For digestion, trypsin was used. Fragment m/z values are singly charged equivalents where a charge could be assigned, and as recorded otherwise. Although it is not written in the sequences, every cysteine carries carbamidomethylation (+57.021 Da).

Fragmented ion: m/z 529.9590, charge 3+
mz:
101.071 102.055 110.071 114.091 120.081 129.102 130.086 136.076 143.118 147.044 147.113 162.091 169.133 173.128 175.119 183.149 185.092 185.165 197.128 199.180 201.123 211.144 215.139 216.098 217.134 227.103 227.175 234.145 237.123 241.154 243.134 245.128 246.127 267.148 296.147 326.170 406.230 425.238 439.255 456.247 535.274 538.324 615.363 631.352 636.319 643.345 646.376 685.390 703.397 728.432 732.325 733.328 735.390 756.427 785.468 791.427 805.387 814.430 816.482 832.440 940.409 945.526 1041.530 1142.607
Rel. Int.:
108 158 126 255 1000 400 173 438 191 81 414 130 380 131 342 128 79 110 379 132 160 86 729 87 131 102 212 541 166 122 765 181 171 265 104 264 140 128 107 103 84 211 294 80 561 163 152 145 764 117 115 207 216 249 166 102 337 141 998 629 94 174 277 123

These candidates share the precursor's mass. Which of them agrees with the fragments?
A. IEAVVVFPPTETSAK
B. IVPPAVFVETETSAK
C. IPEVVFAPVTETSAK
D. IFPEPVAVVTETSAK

The answer is C.

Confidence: very high
Ions assigned: 102.055 (imm E); 120.081 (imm F); 129.102 (y1-H2O); 130.086 (y1-NH3); 147.113 (y1); 183.149 (a2); 201.123 (y2-NH3); 211.144 (b2); 326.170 (int(PEV)); 406.230 (y4); 425.238 (int(PEVV)); 439.255 (b4); 535.274 (y5); 538.324 (b5); 636.319 (y6); 643.345 (int(PEVVFA)); 685.390 (b6); 728.432 (a7); 735.390 (y7); 756.427 (b7); 814.430 (y8-H2O); 832.440 (y8)